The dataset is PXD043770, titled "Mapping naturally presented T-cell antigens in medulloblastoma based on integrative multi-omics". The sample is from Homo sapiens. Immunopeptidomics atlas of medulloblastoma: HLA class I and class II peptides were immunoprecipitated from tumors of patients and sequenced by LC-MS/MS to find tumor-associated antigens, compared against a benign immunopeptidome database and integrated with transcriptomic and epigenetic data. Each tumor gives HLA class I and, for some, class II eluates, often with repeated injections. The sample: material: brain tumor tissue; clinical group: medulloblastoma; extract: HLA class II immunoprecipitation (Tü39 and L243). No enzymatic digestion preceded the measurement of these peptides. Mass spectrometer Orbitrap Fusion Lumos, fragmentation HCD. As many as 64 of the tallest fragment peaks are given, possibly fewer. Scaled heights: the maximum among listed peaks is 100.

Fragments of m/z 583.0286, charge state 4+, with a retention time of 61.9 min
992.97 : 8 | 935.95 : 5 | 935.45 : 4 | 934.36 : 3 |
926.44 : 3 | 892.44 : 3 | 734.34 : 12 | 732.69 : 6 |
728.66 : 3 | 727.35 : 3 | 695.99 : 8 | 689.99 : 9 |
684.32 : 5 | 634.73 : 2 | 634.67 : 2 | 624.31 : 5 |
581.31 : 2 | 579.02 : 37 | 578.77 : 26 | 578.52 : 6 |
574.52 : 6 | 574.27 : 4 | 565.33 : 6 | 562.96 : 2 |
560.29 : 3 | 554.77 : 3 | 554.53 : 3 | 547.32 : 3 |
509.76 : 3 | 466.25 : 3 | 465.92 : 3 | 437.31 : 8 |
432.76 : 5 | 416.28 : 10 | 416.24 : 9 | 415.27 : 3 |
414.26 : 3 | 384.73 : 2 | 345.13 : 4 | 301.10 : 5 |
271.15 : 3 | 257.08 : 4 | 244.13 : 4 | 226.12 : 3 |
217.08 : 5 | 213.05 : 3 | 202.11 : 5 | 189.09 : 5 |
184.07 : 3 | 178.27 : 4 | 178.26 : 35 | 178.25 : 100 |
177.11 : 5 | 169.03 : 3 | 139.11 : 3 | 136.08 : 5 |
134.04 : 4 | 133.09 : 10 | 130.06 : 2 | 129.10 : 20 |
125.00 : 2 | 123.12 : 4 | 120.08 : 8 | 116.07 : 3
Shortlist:
1) KDTDSEEEIREAFRVFDKD, 90%
Chemical formula: C99H153N27O38; Theoretical neutral mass: 2328.0870 Da; Precursor mass error: -0.7 ppm; Backbone bonds with an ion: 8 of 18; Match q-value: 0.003; Protein: Calmodulin-1 (CALM1, P0DP23); Location: 78-96; Organism: Homo sapiens; Measured neutral mass: 2328.085 Da; Order not shown by the fragments: S5-E8, I9-F16
Labelled peaks:
120.08	imm F
134.04	y_1+
189.09	y_3++
226.12	b_2-H2O+
244.13	b_2+
465.92	y_11+++
466.25	y_11+++ isotope
554.77	y_9-H2O++
578.52	precursor-H2O++++
578.77	precursor-NH3++++
579.02	precursor-NH3++++ isotope
689.99	b_17+++
695.99	y_17+++
732.69	b_18+++
734.34	y_18+++
926.44	y_15-H2O++
934.36	b_8+
935.45	y_15++
935.95	y_15++ isotope
992.97	y_16++